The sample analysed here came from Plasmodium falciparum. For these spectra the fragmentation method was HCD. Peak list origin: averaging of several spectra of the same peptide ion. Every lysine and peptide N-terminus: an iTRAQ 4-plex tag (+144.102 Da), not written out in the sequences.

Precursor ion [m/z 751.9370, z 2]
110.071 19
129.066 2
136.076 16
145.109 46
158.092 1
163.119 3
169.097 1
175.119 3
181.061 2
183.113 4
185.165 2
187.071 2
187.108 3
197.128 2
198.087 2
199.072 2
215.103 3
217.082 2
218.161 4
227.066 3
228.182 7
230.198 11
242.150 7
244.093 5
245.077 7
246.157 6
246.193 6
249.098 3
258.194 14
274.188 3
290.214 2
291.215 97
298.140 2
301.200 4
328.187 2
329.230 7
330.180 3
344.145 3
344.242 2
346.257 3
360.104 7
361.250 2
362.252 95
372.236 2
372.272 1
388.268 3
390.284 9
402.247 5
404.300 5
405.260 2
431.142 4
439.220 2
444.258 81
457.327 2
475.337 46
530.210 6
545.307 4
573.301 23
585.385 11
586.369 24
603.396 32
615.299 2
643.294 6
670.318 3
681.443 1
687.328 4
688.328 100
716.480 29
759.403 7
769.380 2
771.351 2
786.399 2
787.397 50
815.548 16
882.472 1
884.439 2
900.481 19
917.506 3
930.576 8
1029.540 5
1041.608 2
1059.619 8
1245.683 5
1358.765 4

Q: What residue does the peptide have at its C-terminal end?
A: K = lysine.

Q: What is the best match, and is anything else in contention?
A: LADEDVIQIAK (confident)

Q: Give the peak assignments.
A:
291.215 y1
362.252 y2
475.337 y3
603.396 y4
716.480 y5
815.548 y6
930.576 y7
1059.619 y8
1245.683 y10
258.194 b1
329.230 b2
444.258 b3
573.301 b4
688.328 b5
787.397 b6
900.481 b7
274.188 y1-17
344.242 y2-18
457.327 y3-18
585.385 y4-18
586.369 y4-17
1041.608 y8-18
670.318 b5-18
769.380 b6-18
882.472 b7-18
230.198 a1
545.307 a4
759.403 a6
187.071 int AD
187.108 int DV-28
215.103 int DV
217.082 int DE-28
227.066 int DE-18
242.150 int IQ
245.077 int DE
328.187 int DVI
344.145 int EDV
360.104 int DED
431.142 int ADED
145.109 whole tag

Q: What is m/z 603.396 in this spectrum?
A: Ion: y4. m/z: 603.396. Corresponds to the last 4 residues (QIAK), charge 1+.

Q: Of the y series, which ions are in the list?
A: y1, y2, y3, y4, y5, y6, y7, y8 and y10.